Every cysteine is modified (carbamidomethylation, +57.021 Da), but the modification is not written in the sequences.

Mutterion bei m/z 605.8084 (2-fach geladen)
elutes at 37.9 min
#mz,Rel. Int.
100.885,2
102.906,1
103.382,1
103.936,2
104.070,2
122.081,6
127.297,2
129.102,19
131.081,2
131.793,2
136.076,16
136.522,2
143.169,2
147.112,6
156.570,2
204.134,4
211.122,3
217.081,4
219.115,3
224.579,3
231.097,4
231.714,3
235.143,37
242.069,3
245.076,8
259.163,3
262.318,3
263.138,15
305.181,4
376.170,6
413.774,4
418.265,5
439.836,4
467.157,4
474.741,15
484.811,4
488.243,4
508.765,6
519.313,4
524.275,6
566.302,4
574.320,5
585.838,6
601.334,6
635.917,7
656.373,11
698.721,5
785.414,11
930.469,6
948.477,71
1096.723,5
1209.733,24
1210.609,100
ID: YVYEHTLTGK, probability 0.99
Modifications: none; Elemental formula: C56H83N13O17; Mass error: -0.6 ppm; Protein's organism: Homo sapiens; Measured neutral mass: 1209.602 Da
Peak labels: y1 147.112 | y2 204.134 | y3 305.181 | y4 418.265 | y5 519.313 | y6 656.373 | y7 785.414 | y8 948.477 | y8 2+ 474.741 | y9 2+ 524.275 | b2 263.138 | y1-H2O 129.102 | y8-H2O 930.469 | a2 235.143 | precursor 1210.609 | imm. Y 136.076

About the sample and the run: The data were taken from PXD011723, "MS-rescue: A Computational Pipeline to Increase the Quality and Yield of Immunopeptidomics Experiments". The sample comes from Homo sapiens. The peptides were not produced by a protease digestion step. The instrument was Orbitrap Fusion Lumos.